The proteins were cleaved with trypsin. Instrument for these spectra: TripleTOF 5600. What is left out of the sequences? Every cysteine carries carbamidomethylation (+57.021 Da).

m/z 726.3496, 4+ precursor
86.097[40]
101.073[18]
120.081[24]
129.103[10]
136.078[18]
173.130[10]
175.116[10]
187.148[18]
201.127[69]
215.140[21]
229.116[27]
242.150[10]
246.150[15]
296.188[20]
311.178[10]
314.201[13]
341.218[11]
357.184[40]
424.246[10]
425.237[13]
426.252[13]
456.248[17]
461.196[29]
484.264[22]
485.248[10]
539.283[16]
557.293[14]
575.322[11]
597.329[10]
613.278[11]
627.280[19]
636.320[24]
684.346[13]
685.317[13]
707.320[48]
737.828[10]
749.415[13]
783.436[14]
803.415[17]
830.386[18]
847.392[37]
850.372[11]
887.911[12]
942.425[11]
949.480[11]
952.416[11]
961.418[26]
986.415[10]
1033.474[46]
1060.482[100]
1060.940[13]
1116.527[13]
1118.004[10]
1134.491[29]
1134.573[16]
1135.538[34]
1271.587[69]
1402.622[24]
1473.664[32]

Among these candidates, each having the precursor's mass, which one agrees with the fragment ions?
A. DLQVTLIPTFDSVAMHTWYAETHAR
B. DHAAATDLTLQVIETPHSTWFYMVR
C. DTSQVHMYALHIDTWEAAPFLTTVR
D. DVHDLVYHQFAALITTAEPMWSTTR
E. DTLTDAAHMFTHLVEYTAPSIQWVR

The peptide is DLQVTLIPTFDSVAMHTWYAETHAR (A).

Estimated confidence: 0.99
Fragment annotation: 1060.48 y(18)++, 201.13 a(2)+, 1271.59 y(10)+, 707.32 y(18)+++, 1033.47 y(8)+, 86.10 imm L/I, 847.39 y(7)+, 1473.66 y(12)+, 229.12 b(2)+, 961.42 y(16)++, 120.08 imm F, 1402.62 y(11)+, 484.26 y(4)+, 215.14 TL internal, 830.39 y(14)++, 136.08 imm Y, 456.25 b(4)+, 539.28 b(5)-H2O+, 557.29 b(5)+, 1116.53 y(9)-H2O+, 684.35 y(6)+, 887.91 y(15)++, 952.42 y(16)-H2O++, 341.22 LQV internal, 175.12 y(1)+, 242.15 LQ internal